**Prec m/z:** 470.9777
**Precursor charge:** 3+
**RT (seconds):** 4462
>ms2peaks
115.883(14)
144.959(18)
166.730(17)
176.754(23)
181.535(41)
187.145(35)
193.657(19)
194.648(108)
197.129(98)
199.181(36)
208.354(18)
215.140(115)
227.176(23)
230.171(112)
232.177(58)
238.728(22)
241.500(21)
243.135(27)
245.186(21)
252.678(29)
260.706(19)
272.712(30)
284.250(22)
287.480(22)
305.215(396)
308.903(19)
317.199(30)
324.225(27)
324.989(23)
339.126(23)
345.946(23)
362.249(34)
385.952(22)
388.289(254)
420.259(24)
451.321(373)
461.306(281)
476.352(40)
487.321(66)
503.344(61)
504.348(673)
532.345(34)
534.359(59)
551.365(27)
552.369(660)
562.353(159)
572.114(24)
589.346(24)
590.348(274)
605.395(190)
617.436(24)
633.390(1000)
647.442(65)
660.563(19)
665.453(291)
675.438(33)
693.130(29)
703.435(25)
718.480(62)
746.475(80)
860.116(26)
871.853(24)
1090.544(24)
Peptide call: AK[TMTpro]EILTK[TMTpro] (very likely, 90%)
Modifications: a TMTpro tag on K2 and a TMTpro tag on K7; Elemental formula: C52[13C]14H117N11[15N]4O17; Calculated mass: 1409.9103 Da; Precursor mass error: +0.7 ppm; Matched intensity: 71%; Measured neutral mass: 1409.911 Da
Peak assignments:
187.145 → int. LT-CO
197.129 → int. LT-H2O
199.181 → int. IL-CO
215.140 → int. LT
227.176 → int. IL
243.135 → int. EI
252.678 → b2(2+)
305.215 → cleaved tag
317.199 → b3(2+)
324.225 → y3-H2O(2+)
451.321 → y1
476.352 → a2
487.321 → b2-NH3
504.348 → b2
534.359 → y2-H2O
552.369 → y2
562.353 → int. K[TMTpro]E
605.395 → a3
633.390 → b3
647.442 → y3-H2O
665.453 → y3
675.438 → int. K[TMTpro]EI
718.480 → a4
746.475 → b4

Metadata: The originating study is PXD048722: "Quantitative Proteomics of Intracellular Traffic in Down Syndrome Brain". The biological material was derived from Mus musculus. The sample: strain: Ts65Dn x B6C3F1 offspring; material: cerebral cortex synaptic fraction; extract: Triton-insoluble synaptic fraction. Proteolysis: trypsin. Instrument | Orbitrap Fusion.